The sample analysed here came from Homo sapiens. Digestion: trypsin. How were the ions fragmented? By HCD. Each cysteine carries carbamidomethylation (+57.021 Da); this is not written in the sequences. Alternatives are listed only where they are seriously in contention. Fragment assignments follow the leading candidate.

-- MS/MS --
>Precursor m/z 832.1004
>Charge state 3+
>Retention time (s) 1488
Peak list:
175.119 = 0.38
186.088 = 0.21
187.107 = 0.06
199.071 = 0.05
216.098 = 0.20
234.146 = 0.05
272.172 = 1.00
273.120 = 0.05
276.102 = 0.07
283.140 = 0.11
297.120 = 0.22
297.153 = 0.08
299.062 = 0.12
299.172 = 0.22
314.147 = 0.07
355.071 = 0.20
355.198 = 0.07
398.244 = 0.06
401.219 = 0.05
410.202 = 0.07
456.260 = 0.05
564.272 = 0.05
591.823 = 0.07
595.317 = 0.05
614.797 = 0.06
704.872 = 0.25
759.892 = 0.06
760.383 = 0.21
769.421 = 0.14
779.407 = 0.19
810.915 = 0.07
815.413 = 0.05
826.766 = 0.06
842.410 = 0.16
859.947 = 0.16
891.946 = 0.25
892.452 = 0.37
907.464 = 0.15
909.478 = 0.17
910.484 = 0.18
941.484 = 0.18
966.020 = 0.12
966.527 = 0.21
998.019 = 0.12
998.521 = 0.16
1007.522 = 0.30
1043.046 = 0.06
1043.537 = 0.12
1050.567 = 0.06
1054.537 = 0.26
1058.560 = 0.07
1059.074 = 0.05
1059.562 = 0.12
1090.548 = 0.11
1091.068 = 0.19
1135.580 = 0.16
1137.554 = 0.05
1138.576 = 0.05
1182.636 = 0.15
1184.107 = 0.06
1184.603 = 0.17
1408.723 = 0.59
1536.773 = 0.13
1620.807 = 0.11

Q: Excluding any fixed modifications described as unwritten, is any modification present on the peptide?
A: Yes, the peptide carries oxidation on M9.

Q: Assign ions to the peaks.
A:
m/z 175.12: y1
m/z 186.09: int QG
m/z 187.11: b2
m/z 216.10: int SQ
m/z 272.17: y2
m/z 273.12: int SQG
m/z 276.10: int M[Oxidation]Q
m/z 297.15: b3-H2O
m/z 299.17: int GQL
m/z 314.15: int QGQ
m/z 355.20: int PEK
m/z 398.24: int GQLV
m/z 401.22: y3
m/z 564.27: y4
m/z 591.82: y9 2+
m/z 595.32: b6-H2O
m/z 704.87: y11 2+
m/z 759.89: y12-H2O 2+
m/z 760.38: y12-NH3 2+
m/z 779.41: y6
m/z 842.41: y13 2+
m/z 859.95: y14-CH4SO 2+
m/z 891.95: y14 2+
m/z 892.45: y14 2+ iso1
m/z 907.46: y7
m/z 909.48: y15-CH4SO 2+
m/z 941.48: y15 2+
m/z 966.02: b17 2+
m/z 966.53: b17 2+ iso1
m/z 998.02: y16 2+
m/z 998.52: y16 2+ iso1
m/z 1054.54: y8
m/z 1058.56: y18-CH4SO 2+
m/z 1090.55: y18 2+
m/z 1182.64: y9
m/z 1408.72: y11
m/z 1536.77: y12

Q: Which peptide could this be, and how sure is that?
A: VSQGQLVVM[Oxidation]QPEKFQSKYEPR
Probability correct: 0.99